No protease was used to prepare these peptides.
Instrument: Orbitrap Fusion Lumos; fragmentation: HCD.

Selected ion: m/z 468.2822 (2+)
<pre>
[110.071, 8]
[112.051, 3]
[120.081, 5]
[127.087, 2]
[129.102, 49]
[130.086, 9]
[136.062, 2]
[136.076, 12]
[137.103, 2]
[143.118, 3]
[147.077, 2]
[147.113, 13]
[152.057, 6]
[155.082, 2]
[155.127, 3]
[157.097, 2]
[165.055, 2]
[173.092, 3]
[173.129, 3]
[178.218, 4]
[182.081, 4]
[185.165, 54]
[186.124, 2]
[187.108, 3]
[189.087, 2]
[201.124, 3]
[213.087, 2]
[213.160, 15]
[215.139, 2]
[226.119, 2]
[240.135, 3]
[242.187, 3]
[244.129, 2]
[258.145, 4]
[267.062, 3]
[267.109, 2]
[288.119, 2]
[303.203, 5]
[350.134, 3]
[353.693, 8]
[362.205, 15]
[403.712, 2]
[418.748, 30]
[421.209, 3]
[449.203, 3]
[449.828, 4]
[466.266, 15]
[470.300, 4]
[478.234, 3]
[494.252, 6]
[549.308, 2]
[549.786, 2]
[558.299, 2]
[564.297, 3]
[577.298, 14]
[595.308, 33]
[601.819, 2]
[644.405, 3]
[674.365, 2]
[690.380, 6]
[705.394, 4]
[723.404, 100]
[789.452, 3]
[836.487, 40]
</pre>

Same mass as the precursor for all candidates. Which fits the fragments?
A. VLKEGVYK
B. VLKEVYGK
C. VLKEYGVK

Candidate C. Matching b and y ions: 10 for A, 10 for B and 12 for C.

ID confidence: secure, 99%
Interpreted peaks: y6 = 723.404, a2 = 185.165, y1-H2O = 129.102, y7 = 836.487, y5 = 595.308, y7^2 = 418.748, y6^2 = 362.205, b2 = 213.160, y4 = 466.266, y5-H2O = 577.298, y1 = 147.113, imm(Y) = 136.076, y1-NH3 = 130.086, y6-NH3^2 = 353.693, b6 = 690.380, y3 = 303.203, y6-H2O = 705.394, b4 = 470.300, internal KE = 258.145, internal LK = 242.187, b7 = 789.452, internal KEY = 421.209, internal EYG = 350.134, internal KE-H2O = 240.135, internal EYGV = 449.203, internal GV = 157.097